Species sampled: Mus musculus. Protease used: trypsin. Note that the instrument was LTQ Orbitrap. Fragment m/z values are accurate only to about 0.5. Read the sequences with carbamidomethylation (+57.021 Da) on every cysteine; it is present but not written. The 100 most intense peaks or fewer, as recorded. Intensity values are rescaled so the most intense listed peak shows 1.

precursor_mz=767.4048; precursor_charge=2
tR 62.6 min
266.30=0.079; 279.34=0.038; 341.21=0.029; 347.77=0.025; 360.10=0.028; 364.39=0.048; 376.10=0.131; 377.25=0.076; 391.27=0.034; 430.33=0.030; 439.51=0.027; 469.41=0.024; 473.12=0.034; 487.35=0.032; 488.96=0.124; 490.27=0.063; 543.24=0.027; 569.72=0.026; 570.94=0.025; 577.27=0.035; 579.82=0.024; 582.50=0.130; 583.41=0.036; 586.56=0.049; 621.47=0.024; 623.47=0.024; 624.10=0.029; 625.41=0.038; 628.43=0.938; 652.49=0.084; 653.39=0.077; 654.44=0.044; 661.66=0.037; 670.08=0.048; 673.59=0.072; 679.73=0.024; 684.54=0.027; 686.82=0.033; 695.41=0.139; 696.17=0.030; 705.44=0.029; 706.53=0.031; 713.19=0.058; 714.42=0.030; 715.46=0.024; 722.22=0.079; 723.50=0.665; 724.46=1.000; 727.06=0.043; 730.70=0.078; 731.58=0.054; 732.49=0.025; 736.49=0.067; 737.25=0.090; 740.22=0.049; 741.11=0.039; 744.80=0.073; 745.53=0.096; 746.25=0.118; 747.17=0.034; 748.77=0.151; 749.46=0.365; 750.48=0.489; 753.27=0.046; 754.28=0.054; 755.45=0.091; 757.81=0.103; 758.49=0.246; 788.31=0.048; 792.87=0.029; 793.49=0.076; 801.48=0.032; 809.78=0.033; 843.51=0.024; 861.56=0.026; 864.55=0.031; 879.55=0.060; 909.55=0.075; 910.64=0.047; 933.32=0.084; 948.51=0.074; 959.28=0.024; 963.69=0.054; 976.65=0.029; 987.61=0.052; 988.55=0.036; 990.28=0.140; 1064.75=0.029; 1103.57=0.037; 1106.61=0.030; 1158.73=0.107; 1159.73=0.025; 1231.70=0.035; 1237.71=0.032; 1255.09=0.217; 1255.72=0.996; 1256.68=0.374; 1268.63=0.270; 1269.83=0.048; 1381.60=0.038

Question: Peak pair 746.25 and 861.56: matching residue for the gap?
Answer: The distance between the peaks is 115.31, which fits the residue mass of aspartate (D), 115.03.

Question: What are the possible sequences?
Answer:
* SGK[+6.0201]PPISDMFSDLK[+6.0201] 99%

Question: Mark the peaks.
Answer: y2 266.30 | b3 279.34 | b4 376.10 | b6 586.56 | y11++ 628.43 | b7 673.59 | y12++ 695.41 | y6 746.25 | y6 13C 747.17 | precursor-H2O++ 758.49 | y7-H2O 843.51 | y7 861.56 | y8 948.51 | y10 1158.73 | y10 13C 1159.73 | y11-H2O 1237.71 | y11 1255.72 | y11 13C 1256.68 | b12 1268.63 | b13 1381.60

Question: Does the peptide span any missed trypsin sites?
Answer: No missed sites.